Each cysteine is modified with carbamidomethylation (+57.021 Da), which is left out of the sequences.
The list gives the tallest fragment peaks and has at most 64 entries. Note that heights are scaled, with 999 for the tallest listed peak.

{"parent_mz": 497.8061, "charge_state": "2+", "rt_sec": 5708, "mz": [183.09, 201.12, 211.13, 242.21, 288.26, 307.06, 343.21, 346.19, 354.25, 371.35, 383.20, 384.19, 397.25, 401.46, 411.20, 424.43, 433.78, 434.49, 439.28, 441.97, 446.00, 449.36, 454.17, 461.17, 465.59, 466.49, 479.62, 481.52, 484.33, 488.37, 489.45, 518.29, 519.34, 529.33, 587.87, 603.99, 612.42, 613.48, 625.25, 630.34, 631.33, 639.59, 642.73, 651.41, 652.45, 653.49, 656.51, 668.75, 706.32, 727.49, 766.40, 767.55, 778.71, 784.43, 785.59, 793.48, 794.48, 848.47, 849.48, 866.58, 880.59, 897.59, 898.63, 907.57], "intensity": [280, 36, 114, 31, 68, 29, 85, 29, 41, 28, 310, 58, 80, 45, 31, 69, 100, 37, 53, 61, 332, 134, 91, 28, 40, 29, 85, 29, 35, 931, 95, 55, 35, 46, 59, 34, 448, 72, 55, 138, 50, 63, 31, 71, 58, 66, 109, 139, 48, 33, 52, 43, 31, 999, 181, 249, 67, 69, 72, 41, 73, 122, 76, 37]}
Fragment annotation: a2 183.09, b2 211.13, y3 343.21, b4 383.20, b4 iso1 384.19, y8^2 449.36, p-H2O^2 488.37, y5 612.42, y5 iso1 613.48, y6 727.49, y7-H2O 766.40, y7 784.43, y7 iso1 785.59, b8 848.47, y8-NH3 880.59, y8 897.59, y8 iso1 898.63
First choice: PIGDLRPVK
Match probability: 0.99
Could also be: none found
Modifications: none; Mass error: +0.5 ppm; Explained intensity: 57%; Cleavages seen: 6 of 8; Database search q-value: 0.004; Protein: Intercellular adhesion molecule 1 (ICAM1, P33729); Protein positions: 436-444; Species: Canis lupus; Measured neutral mass: 993.598 Da; Cleavage: one end was not made by the enzyme; Order not shown by the fragments: L5-R6, P7-V8

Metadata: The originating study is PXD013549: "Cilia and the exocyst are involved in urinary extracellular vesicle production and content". This sample is of Canis lupus familiaris origin. EVs from conditioned medium isolated by differential ultracentrifugation (143,000 x g); reduced, alkylated, trypsin-digested with deoxycholate, Strata-X cleanup; nano-LC C18 5–50% acetonitrile gradient on Orbitrap Elite. Recorded for this sample: strain: MDCK; material: extracellular vesicles from conditioned medium; medium: MEM with 5% exosome-depleted FBS; extract: ultracentrifugation pellet, tryptic digest. Digest: trypsin. The mass spectrometer used for acquisition was LTQ Orbitrap Elite. Low-resolution MS/MS; allow 0.5 m/z on fragment masses.